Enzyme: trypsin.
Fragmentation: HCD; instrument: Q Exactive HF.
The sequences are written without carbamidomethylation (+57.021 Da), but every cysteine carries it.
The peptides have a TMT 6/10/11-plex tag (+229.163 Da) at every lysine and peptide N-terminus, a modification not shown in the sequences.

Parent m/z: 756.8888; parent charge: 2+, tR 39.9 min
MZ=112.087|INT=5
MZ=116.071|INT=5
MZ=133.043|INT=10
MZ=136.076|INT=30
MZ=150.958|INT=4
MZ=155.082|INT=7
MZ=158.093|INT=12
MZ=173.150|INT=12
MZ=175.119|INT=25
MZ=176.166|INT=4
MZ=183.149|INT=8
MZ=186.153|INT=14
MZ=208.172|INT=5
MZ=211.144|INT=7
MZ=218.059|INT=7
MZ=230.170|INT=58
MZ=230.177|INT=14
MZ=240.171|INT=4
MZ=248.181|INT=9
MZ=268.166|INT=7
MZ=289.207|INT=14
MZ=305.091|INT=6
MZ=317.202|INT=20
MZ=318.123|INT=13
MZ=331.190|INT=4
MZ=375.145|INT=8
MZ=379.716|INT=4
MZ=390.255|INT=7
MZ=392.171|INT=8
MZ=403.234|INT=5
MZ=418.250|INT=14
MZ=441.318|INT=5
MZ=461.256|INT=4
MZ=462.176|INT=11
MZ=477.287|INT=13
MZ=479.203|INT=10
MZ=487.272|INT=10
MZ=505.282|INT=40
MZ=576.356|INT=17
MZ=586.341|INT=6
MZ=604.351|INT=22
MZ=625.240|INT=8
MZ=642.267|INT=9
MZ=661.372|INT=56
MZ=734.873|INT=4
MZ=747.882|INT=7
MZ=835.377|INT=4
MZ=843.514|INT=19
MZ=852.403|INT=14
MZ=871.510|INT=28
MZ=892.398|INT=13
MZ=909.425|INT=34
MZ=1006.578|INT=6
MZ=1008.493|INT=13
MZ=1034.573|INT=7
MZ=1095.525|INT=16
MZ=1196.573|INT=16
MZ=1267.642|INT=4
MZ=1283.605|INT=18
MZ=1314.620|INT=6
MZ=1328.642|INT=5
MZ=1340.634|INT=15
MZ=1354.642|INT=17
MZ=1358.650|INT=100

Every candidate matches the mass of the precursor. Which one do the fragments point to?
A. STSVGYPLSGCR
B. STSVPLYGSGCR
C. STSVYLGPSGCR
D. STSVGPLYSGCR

Choice D (STSVGPLYSGCR).

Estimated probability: 99%
Marked peaks: 112.087 immonium R-NH3, 133.043 immonium C(cam), 136.076 immonium Y, 155.082 internal-GP, 158.093 y1-NH3, 175.119 y1, 183.149 internal-PL-CO, 211.144 internal-PL, 218.059 internal-GC, 230.170 tag ion, 268.166 internal-GPL, 289.207 a1, 305.091 internal-SGC, 317.202 b1, 318.123 y2-NH3, 375.145 y3-NH3, 390.255 a2, 392.171 y3, 418.250 b2, 462.176 y4-NH3, 477.287 a3, 479.203 y4, 487.272 b3-H2O, 505.282 b3, 576.356 a4, 586.341 b4-H2O, 604.351 b4, 625.240 y5-NH3, 642.267 y5, 661.372 b5, 747.882 precursor-H2O²⁺, 835.377 y7-NH3, 843.514 a7, 852.403 y7, 871.510 b7, 892.398 y8-NH3, 909.425 y8, 1006.578 a8, 1008.493 y9, 1034.573 b8, 1095.525 y10, 1196.573 y11